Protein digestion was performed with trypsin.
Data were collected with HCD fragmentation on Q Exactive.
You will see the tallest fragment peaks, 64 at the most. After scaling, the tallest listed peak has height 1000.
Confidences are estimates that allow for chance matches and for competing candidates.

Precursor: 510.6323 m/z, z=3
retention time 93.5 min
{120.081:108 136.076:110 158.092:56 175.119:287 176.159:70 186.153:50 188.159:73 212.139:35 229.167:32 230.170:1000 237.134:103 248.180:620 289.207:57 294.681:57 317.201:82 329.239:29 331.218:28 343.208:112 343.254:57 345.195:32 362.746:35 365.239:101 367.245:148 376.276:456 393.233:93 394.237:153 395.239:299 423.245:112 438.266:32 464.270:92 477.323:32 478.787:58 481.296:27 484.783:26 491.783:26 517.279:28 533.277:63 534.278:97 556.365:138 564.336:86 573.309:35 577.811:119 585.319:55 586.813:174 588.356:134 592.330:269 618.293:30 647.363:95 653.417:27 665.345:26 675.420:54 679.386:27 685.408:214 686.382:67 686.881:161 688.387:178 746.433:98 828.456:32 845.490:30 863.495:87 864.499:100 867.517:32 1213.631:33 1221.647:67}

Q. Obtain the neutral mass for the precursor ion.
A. Neutral mass: 1528.875 Da; formula: (m/z − 1.00728) × 3.

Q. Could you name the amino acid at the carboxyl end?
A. The residue is lysine (K).

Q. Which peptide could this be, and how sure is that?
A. {"(tmt)-SFQPRPPDK(tmt)": 0.99}

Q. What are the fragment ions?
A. immonium F 120.081 | intact tag 230.170 | a1 289.207 | y3++ 294.681 | b1 317.201 | y4++ 343.208 | y1 376.276 | b5++ 423.245 | b2 464.270 | a3 564.336 | b8++ 577.811 | y3 588.356 | b3 592.330 | y4 685.408 | b5-NH3 828.456 | b5 845.490

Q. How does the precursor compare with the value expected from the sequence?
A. Taking 510.6329 as the calculated m/z, the error equals -1.1 ppm.

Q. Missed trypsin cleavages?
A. Zero.

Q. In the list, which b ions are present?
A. b1, b2, b3, b5 and b8.